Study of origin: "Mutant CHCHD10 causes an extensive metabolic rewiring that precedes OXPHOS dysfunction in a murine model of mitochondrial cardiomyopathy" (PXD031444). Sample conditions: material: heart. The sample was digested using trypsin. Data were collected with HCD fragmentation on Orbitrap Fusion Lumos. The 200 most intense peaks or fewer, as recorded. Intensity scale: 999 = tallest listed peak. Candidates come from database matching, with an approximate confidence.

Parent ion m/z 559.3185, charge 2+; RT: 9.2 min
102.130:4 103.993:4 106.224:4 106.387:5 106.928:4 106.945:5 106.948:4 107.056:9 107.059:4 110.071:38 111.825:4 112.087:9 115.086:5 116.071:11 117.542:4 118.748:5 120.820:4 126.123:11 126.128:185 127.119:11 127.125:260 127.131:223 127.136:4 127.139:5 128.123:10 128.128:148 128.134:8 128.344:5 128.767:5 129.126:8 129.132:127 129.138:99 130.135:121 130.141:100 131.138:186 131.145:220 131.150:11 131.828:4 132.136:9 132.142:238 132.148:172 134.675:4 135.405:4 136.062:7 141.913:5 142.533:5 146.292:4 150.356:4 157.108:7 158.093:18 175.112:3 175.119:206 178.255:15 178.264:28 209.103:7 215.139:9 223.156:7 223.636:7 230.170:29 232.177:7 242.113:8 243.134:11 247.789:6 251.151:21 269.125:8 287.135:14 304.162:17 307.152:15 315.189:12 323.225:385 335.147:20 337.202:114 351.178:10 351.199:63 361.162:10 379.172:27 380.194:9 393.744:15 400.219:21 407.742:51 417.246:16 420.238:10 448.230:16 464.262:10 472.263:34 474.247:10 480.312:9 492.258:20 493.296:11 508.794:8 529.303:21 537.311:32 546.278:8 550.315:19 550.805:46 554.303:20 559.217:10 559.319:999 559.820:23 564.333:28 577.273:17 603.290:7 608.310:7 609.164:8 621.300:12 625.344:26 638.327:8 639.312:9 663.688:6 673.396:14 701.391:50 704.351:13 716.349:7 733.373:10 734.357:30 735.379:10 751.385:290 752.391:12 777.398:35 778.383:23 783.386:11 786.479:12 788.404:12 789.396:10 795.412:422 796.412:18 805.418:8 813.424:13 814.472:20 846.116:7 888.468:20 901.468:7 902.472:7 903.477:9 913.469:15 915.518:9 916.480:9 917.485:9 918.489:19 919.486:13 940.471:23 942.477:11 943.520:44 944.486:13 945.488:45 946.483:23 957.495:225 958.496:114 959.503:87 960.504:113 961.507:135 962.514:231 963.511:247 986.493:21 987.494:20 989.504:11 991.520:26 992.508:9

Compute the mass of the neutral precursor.
Result 1116.622 Da; calc: (m/z − 1.00728) × 2.

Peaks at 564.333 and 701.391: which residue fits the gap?
The gap comes to 137.058. The residue that fits is histidine (H), residue mass 137.059.

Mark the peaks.
110.071 (immonium H), 112.087 (immonium R-NH3), 126.123 (reporter), 126.128 (reporter), 127.119 (reporter), 127.125 (reporter), 127.131 (reporter), 127.136 (reporter), 127.139 (reporter), 128.123 (reporter), 128.128 (reporter), 128.134 (reporter), 129.126 (reporter), 129.132 (reporter), 129.138 (reporter), 130.135 (reporter), 130.141 (reporter), 131.138 (reporter), 131.145 (reporter), 131.150 (reporter), 132.136 (reporter), 132.142 (reporter), 132.148 (reporter), 157.108 (y1-H2O), 158.093 (y1-NH3), 175.119 (y1), 287.135 (y2-NH3), 304.162 (y2), 351.199 (b4++), 400.219 (y3-NH3), 407.742 (b5++), 417.246 (y3), 472.263 (b6++), 493.296 (b2), 550.315 (parent-H2O++), 550.805 (parent-NH3++), 554.303 (y4), 559.319 (parent++), 559.820 (parent++ isotope), 564.333 (b3), 625.344 (y5), 673.396 (a4), 701.391 (b4), 786.479 (a5), 814.472 (b5), 915.518 (a6), 943.520 (b6)

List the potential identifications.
{"[TMTpro]-TSAHLER": 0.90}

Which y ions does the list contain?
y1, y2, y3, y4 and y5.

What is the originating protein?
Myosin-2 (Myh2, G3UW82), residues 1782 to 1788 (not unique: other genes encoding it, 8).

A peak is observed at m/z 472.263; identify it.
m/z 472.263 is identified as b6++, representing the first 6 residues (TSAHLE), charge 2+.

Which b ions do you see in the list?
b2, b3, b4, b5 and b6.